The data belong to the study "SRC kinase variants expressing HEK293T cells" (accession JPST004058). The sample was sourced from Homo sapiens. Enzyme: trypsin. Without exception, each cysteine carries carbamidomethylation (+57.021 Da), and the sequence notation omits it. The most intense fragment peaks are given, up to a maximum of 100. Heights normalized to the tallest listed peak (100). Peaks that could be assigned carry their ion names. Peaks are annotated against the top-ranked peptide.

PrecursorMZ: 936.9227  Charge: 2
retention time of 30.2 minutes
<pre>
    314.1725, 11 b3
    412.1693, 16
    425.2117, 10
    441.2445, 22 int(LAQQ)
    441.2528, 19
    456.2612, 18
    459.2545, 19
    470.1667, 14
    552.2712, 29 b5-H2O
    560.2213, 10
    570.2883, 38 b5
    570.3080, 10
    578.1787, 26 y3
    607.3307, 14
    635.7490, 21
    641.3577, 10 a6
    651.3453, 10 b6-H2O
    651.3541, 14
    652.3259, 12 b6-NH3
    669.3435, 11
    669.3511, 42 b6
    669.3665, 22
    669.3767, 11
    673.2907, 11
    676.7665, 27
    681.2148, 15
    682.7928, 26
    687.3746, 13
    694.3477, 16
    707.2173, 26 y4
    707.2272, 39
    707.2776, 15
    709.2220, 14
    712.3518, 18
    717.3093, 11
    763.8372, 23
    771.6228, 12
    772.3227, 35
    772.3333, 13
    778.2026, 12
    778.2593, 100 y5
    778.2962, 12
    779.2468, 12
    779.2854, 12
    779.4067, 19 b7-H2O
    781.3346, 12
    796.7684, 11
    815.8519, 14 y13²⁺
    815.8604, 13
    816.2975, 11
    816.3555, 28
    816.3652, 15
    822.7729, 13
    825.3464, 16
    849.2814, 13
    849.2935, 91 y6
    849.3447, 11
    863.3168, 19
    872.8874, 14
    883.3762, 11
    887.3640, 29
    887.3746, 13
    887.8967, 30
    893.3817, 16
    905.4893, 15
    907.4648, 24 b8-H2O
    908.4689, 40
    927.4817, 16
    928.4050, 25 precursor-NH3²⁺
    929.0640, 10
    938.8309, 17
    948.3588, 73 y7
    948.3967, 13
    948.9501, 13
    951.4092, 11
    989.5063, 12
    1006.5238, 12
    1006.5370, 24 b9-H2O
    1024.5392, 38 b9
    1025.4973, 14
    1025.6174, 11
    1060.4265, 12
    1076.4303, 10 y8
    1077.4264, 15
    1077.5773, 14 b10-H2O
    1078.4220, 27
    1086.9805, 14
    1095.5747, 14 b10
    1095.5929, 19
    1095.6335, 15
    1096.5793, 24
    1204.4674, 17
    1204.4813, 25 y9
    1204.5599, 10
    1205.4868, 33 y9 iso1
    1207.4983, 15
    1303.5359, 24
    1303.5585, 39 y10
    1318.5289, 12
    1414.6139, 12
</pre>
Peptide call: ELAQQVQQVAAEY[Phospho]CR
Posterior probability: 99%
Formula: C75H122N23O29PS | Source protein: Probable ATP-dependent RNA helicase DDX5 (DDX5, P17844) | Protein positions: 178-192 | Precursor neutral mass: 1871.831 Da